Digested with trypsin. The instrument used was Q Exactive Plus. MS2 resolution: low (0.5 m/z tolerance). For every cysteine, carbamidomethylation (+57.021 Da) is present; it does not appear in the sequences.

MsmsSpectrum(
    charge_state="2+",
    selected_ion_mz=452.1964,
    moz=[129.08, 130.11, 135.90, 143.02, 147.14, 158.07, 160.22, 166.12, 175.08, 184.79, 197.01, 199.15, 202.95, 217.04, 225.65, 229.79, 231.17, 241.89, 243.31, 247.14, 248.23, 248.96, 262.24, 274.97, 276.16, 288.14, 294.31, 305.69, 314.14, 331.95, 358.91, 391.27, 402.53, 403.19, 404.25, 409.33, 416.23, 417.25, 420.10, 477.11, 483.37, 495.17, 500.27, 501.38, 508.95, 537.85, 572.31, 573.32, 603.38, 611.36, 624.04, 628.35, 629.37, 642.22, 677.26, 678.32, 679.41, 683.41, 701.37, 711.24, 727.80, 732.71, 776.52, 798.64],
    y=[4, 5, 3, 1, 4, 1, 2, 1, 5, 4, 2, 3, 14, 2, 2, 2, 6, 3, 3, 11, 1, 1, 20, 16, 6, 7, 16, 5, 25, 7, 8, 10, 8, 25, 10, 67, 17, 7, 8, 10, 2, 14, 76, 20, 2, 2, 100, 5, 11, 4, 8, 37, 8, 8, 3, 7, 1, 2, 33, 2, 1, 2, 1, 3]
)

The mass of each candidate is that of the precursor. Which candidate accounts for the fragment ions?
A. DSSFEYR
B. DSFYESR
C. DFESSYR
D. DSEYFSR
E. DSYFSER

The peptide is DSEYFSR (D). Matched b and y ions stand at 3 for A, 6 for B, 1 for C, 9 for D and 5 for E.

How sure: confident, 99%
What each peak is: b2 202.95, y2 262.24, b3-H2O 314.14, y3-H2O 391.27, y3 409.33, b4-H2O 477.11, b4 495.17, y4 572.31, y4 13C 573.32, b5 642.22, y5 701.37